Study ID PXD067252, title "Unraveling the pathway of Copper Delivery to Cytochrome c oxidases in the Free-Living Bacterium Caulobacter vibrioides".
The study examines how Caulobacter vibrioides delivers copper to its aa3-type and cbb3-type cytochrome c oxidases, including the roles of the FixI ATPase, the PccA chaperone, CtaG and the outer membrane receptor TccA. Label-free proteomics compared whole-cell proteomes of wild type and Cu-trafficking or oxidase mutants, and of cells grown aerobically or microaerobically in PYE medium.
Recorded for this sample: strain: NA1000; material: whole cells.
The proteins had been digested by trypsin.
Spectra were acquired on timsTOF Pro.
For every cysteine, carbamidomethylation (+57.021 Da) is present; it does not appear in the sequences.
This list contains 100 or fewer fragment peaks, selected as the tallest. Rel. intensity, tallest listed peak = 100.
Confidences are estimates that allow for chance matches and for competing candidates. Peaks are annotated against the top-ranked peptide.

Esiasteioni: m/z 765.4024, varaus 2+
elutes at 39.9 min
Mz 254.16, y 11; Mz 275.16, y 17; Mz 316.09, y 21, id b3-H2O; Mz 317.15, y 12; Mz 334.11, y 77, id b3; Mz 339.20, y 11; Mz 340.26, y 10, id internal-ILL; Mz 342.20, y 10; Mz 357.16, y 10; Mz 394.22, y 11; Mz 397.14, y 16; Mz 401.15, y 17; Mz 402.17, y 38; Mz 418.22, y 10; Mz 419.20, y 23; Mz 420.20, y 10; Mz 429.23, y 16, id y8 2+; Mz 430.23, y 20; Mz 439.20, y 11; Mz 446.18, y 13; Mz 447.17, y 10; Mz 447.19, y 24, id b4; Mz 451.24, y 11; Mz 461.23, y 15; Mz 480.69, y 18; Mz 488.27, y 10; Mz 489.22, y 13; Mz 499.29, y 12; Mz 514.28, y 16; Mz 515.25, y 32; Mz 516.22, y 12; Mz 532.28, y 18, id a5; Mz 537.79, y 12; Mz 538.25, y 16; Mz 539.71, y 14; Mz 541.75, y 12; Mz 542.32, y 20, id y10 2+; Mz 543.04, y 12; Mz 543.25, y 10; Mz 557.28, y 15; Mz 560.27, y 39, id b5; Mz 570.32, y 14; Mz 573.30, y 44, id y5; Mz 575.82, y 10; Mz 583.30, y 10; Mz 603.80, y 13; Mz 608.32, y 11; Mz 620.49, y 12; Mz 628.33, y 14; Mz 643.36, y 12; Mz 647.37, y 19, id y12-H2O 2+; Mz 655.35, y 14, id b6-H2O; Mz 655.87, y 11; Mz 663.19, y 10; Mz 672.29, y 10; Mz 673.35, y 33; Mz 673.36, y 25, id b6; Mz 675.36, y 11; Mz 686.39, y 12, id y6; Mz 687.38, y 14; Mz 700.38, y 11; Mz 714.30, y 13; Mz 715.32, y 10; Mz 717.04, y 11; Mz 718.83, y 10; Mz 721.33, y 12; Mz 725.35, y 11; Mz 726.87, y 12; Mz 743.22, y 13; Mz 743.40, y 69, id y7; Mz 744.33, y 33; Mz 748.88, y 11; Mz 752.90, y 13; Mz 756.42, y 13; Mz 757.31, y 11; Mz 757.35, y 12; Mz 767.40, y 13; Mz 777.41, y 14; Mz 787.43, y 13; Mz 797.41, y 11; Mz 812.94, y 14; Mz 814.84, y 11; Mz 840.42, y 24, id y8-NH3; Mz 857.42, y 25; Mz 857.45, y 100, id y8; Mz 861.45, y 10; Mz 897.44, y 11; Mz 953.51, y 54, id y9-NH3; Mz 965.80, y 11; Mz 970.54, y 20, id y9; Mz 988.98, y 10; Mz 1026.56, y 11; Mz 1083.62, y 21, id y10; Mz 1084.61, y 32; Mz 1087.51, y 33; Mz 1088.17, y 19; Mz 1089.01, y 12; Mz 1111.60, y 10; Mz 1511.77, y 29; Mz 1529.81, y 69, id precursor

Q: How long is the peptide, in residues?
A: Residues: 14.

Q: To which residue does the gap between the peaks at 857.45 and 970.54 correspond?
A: With a residue mass of 113.08, leucine or isoleucine (L/I) matches the gap of 113.09.

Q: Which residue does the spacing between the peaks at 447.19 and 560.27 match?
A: Delta = 113.08; match: leucine or isoleucine (L/I) (residue mass 113.08).

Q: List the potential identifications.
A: {"MSDILLNGLPTAER": "99%"}

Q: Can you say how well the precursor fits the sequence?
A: Theoretical m/z 765.4032; mass error -1.1 ppm.

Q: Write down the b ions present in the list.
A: b3, b4, b5 and b6.

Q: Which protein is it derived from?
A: TetR-family transcriptional regulator (CCNA_03296, A0A0H3CCR9), residues 195 to 208.

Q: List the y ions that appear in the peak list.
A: y5, y6, y7, y8, y9 and y10.